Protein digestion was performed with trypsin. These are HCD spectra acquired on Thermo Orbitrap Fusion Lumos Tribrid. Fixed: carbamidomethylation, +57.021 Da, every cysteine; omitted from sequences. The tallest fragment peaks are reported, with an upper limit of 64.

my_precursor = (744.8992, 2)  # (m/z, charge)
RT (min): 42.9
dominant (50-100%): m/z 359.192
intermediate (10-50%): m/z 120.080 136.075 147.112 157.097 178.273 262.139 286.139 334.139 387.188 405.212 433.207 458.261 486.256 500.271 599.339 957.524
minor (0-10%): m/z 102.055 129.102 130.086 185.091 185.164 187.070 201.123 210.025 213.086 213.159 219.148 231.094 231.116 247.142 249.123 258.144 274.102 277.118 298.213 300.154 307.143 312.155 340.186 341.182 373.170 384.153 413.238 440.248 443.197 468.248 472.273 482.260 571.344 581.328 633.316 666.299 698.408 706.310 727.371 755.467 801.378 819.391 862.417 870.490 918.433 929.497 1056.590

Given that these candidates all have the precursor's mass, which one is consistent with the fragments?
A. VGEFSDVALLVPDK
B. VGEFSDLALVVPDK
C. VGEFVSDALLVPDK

C - VGEFVSDALLVPDK. Number of matched b and y ions: 10 for A, 9 for B and 12 for C.

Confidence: firm
Fragment assignments: 359.192 y3 | 286.139 b3 | 458.261 y4 | 334.139 internal GEF | 387.188 internal SDAL | 157.097 b2 | 262.139 y2 | 120.080 imm F | 957.524 y9 | 433.207 b4 | 147.112 y1 | 405.212 a4 | 274.102 internal SDA | 277.118 internal EF | 219.148 internal FV-CO | 571.344 y5 | 187.070 internal GE | 102.055 imm E | 300.154 internal DAL | 129.102 a2 | 249.123 internal EF-CO | 341.182 y3-H2O | 213.086 internal PD | 413.238 internal DALL | 185.164 internal LV-CO | 1056.590 y10 | 247.142 internal FV | 258.144 a3 | 312.155 internal VPD | 130.086 y1-NH3 | 755.467 y7 | 870.490 y8 | 298.213 internal ALL | 185.091 internal PD-CO | 213.159 internal LV | 440.248 y4-H2O | 373.170 internal VSDA